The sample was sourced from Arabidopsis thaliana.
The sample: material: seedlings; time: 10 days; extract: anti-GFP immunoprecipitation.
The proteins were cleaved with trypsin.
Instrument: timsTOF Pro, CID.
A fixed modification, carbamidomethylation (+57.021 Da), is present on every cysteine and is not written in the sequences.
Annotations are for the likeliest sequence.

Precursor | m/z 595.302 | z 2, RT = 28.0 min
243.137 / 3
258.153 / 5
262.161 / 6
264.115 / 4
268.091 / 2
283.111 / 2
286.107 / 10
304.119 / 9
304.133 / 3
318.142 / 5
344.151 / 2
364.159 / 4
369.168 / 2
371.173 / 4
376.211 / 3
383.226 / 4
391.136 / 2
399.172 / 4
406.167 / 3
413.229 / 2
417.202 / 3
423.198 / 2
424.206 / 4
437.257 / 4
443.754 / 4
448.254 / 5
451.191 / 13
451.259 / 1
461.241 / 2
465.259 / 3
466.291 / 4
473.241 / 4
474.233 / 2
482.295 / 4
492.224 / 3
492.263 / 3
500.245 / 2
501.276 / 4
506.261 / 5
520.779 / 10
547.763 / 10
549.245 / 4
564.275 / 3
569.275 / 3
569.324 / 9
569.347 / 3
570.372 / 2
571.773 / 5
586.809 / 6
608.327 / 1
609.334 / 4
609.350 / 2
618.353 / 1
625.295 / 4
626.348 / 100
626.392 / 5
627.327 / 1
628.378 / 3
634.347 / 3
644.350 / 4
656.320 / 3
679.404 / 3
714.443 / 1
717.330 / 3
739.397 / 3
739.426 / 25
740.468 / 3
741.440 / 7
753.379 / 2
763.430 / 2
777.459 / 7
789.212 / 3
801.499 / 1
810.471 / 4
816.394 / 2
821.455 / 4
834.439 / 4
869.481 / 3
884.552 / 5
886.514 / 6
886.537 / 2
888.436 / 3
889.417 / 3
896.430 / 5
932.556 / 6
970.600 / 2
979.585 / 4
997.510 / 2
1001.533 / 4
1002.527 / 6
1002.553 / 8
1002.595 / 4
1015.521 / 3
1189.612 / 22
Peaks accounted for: 383.23 y3, 482.30 y4, 569.32 y5, 626.35 y6, 739.43 y7, 886.51 y8, 443.75 y8++, 1001.53 y9, 501.28 y9++, 304.12 b3, 451.19 b4, 564.28 b5, 465.26 y4-NH3, 608.33 y6-H2O, 869.48 y8-NH3, 492.26 y9-H2O++, 286.11 b3-H2O, 1189.61 precursor
Call: STDFLGSVHAR (secure)
Modifications: none
Chemical formula: C51H80N16O17
Calculated mass: 1188.5887 Da
Explained intensity: 46%
Bond coverage: 7 of 10
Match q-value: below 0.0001
Residues the ladder does not order: S1-T2, H9-R11